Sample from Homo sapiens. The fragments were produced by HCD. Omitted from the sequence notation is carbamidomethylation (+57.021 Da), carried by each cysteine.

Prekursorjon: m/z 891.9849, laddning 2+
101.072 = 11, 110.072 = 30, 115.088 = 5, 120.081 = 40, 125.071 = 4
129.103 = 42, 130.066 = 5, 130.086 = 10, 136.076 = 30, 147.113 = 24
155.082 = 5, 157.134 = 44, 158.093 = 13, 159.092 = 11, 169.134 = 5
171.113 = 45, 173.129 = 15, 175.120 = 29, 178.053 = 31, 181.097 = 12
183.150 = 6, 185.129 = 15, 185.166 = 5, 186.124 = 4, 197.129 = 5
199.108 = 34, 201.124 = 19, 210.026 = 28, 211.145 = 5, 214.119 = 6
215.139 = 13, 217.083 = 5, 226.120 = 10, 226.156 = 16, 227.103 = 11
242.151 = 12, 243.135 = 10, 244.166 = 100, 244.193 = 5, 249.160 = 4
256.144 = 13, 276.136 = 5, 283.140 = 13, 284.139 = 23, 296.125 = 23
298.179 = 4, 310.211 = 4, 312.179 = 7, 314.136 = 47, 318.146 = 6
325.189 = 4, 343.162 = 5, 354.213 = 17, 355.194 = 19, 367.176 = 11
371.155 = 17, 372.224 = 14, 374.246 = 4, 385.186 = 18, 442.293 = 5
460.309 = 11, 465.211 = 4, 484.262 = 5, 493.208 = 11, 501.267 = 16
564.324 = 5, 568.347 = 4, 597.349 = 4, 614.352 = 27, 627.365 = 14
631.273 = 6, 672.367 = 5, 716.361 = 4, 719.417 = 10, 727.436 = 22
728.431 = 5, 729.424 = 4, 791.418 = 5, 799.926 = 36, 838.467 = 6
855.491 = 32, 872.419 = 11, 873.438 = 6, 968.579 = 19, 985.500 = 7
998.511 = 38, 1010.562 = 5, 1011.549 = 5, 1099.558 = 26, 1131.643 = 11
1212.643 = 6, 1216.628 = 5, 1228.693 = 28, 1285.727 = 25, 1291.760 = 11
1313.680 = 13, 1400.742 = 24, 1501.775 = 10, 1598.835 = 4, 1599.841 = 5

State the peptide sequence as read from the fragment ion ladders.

For precursor m/z 891.9849 and charge 2+: neutral mass 1781.955 Da.

Beginning at water plus a proton (19.018), read the y ions from the C-terminus:
y1 147.113: +128.095 = K
y2 244.166: +97.053 = P
y3 372.224: +128.058 = Q
y4 501.267: +129.043 = E
y5 614.352: +113.085 = L/I
y6 727.436: +113.084 = L/I
y7 855.491: +128.055 = Q
y8 968.579: +113.088 = L/I
y9 1131.643: +163.064 = Y
y10 1228.693: +97.050 = P
y11 1285.727: +57.034 = G
y12 1400.742: +115.015 = D
y14 1598.835: +198.093 = a mass that would fit P + T
Going from the last y ion to the whole peptide (MH+): 184.13 = a mass that would fit A + L/I

Together the steps give {184.13}{198.093}DGPYLQLLEQPK, with each open stretch written as its mass. L is written for L/I.

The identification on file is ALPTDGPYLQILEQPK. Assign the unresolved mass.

184.13 = AL (calculated 184.121)
198.093 = PT (calculated 198.100)
Whole peptide: calculated 1781.956 Da, measured 1781.955.

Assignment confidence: 99%
Matched peaks:
mz,ion
101.072,immonium Q
129.103,y1-H2O
130.086,y1-NH3
136.076,immonium Y
147.113,y1
157.134,a2
185.129,b2
226.156,y2-H2O
244.166,y2
296.125,internal PTD-H2O
314.136,internal PTD
318.146,internal GPY
354.213,y3-H2O
355.194,y3-NH3
371.155,internal PTDG
372.224,y3
501.267,y4
614.352,y5
631.273,internal PTDGPY
727.436,y6
728.431,internal PYLQIL
791.418,y14-NH3(2+)
799.926,y14(2+)
838.467,y7-NH3
855.491,y7
968.579,y8
1131.643,y9
1228.693,y10
1285.727,y11
1400.742,y12
1598.835,y14
1599.841,y14 isotope
Probable co-eluting peptide: NAPWTLTPEFLAEHR, charge 2, m/z 891.45; its peaks: y1 175.120, b3 283.140, y2 312.179, y8 998.511, y9 1099.558, y10 1212.643, y11 1313.680